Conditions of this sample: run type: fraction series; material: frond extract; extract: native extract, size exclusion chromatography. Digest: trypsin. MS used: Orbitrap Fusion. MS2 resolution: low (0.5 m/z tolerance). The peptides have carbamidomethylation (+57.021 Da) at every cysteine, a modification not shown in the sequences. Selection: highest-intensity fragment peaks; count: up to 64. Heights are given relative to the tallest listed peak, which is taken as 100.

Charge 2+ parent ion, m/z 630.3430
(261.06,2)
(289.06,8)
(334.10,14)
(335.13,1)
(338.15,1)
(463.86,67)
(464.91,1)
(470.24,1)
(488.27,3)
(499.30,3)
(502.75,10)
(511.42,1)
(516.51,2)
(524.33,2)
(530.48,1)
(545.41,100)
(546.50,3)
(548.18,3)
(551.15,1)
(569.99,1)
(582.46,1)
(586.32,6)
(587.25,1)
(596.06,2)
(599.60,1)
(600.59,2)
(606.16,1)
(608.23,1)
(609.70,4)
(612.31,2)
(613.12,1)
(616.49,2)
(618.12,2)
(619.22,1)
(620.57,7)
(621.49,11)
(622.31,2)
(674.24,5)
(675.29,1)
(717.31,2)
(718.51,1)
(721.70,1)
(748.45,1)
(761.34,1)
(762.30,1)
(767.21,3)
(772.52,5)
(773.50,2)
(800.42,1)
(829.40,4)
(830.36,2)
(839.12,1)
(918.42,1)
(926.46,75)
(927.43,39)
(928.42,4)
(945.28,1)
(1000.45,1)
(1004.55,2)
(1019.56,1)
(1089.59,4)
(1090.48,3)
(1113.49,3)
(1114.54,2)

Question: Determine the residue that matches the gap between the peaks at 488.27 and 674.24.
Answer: Gap: 185.97 | Match: tryptophan (W) | Residue mass: 186.08

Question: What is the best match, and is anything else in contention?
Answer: AVYPGWSPAAIK (prob. 99%)

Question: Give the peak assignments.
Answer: [(334.10, "b3"), (463.86, "y9²⁺"), (488.27, "b5"), (499.30, "y5"), (545.41, "y10²⁺"), (586.32, "y6"), (587.25, "y6+i"), (621.49, "p-H2O²⁺"), (674.24, "b6"), (675.29, "b6+i"), (772.52, "y7"), (773.50, "y7+i"), (829.40, "y8"), (926.46, "y9"), (927.43, "y9+i"), (1089.59, "y10"), (1090.48, "y10+i"), (1113.49, "b11"), (1114.54, "b11+i")]

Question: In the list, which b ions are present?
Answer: b3, b5, b6 and b11.

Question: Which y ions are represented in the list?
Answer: y5, y6, y7, y8, y9 and y10.